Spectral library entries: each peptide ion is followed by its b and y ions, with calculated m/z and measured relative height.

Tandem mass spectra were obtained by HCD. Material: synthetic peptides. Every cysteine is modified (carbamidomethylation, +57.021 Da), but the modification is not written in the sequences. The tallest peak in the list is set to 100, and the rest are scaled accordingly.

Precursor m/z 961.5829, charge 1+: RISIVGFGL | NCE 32
189.123[38] <y2>
270.192[79] <b2>
470.309[71] <b4>
492.282[60] <y5>
569.377[65] <b5>
626.398[73] <b6>
773.467[83] <b7>
830.488[100] <b8>

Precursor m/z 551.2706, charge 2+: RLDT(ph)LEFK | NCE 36
147.113[80] <y1>
270.192[7] <b2>
294.181[100] <y2>
385.219[35] <b3>
423.224[6] <y3>
536.308[8] <y4>
566.233[3] <b4>
808.360[22] <b6>
955.428[3] <b7>

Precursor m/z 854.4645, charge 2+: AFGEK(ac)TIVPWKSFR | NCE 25
175.119[2] <y1>
219.113[3] <b2>
276.134[2] <b3>
405.177[2] <b4>
409.219[11] <y3>
537.314[3] <y4>
575.282[7] <b5>
652.380[18] <y10²⁺>
676.330[10] <b6>
716.901[10] <y11²⁺>
723.394[3] <y5>
745.412[39] <y12²⁺>
789.414[11] <b7>
818.946[8] <y13²⁺>
820.446[100] <y6>
888.483[17] <b8>
919.515[40] <y7>
1032.599[21] <y8>
1133.647[31] <y9>
1303.752[9] <y10>
1489.816[3] <y12>